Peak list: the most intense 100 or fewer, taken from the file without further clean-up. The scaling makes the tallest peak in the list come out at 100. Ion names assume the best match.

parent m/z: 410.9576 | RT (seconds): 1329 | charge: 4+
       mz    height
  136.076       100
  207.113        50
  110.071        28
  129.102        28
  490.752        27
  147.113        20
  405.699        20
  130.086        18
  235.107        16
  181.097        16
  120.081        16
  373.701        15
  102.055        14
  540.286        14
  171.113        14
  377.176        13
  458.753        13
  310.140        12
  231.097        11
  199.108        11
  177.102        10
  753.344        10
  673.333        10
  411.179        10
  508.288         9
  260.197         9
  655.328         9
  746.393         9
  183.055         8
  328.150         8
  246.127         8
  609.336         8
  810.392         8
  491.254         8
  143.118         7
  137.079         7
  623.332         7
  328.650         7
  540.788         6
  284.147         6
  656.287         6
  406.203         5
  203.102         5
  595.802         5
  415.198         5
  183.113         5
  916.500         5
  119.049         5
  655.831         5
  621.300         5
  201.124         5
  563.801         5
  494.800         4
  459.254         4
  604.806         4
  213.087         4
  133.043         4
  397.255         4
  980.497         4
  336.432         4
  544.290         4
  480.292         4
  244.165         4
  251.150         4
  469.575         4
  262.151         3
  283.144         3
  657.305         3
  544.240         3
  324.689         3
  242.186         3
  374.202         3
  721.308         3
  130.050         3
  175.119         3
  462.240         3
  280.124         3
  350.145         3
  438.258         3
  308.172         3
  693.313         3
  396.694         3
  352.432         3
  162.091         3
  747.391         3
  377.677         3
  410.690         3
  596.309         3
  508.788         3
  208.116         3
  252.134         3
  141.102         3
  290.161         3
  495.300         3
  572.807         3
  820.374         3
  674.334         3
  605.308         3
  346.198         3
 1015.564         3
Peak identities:
immonium E	102.055
immonium H	110.071
y1-18	129.102
y1-17	130.086
immonium Y	136.076
immonium Y iso1	137.079
GL-28 internal	143.118
y1	147.113
GL internal	171.113
PT-18 internal	181.097
PT internal	199.108
TE-28 internal	203.102
a2	207.113
a2 iso1	208.116
TE-18 internal	213.087
TE internal	231.097
b2	235.107
y2-18	242.186
LH internal	251.150
y2	260.197
GLH internal	308.172
PTE-18 internal	310.140
PTE internal	328.150
y12^4+	352.432
y6-64^2+	373.701
y6-64^2+ iso1	374.202
y6-18^2+	396.694
y3	397.255
y6^2+	405.699
y6^2+ iso1	406.203
b4-18	415.198
y8-64^2+	458.753
y8-64^2+ iso1	459.254
y7^2+	462.240
y12^3+	469.575
y4-64	480.292
y8^2+	490.752
y8^2+ iso1	491.254
y9-64^2+	508.288
y9-64^2+ iso1	508.788
y9^2+	540.286
y9^2+ iso1	540.788
b5-18	544.240
y4	544.290
y10-64^2+	572.807
y10-18^2+	595.802
y10-18^2+ iso1	596.309
y10^2+	604.806
y10^2+ iso1	605.308
y5-64	609.336
y11-64^2+	623.332
y11^2+	655.328
y11^2+ iso1	655.831
y5	673.333
y5 iso1	674.334
y6-64	746.393
y6-64 iso1	747.391
y6	810.392
y8-64	916.500
y8	980.497
y9-64	1015.564
Likeliest peptide: YAPTEVGLHEM[+15.9949]HIK
Reliability: 99%
Mods: oxidation on M11
Elemental formula: C73H113N19O22S
Calculated monoisotopic mass: 1639.8028 Da
Matched intensity: 77%
Bonds covered: 12 of 13
Order not shown by the fragments: Y1-A2

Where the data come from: Material from Homo sapiens was analysed. Recorded for this sample: material: right atrium biopsy; clinical group: mitral valve regurgitation; fraction: 1. The proteins underwent trypsin digestion. These are HCD spectra acquired on Q Exactive.